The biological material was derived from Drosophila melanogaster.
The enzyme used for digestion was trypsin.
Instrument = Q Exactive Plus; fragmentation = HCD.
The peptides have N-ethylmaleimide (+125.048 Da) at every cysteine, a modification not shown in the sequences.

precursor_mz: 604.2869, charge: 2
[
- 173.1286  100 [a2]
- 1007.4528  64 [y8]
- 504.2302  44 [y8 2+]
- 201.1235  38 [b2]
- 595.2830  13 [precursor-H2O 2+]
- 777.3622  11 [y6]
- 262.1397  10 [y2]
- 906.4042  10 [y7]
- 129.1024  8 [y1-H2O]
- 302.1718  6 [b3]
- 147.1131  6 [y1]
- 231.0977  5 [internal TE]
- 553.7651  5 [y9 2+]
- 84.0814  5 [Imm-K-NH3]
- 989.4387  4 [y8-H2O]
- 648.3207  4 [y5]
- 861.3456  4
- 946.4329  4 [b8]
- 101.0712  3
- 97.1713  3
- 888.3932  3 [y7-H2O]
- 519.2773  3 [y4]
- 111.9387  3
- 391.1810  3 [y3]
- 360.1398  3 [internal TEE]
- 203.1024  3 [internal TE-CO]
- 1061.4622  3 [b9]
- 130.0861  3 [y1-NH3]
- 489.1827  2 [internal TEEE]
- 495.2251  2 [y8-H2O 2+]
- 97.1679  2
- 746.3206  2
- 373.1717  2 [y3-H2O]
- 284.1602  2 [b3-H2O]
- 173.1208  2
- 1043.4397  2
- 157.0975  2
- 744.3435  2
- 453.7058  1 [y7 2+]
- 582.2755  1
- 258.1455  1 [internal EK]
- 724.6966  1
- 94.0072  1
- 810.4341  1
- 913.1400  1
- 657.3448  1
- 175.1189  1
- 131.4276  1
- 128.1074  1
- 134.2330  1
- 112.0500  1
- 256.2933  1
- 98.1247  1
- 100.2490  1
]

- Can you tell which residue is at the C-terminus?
  K = lysine.

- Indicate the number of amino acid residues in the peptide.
  10 residues.

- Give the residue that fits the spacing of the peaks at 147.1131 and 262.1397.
  The gap is 115.0266, which matches aspartate (D), residue mass 115.0269.

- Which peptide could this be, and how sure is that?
  TVTEEEKEDK
Posterior probability: 99%
Alternative assignments: none close

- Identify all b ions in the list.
  b2, b3, b8 and b9.

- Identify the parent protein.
  Staphylococcal nuclease domain-containing protein 1 (Tudor-SN, Q9W0S7), residues 684 to 693.

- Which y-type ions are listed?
  y1, y2, y3, y4, y5, y6, y7, y8 and y9.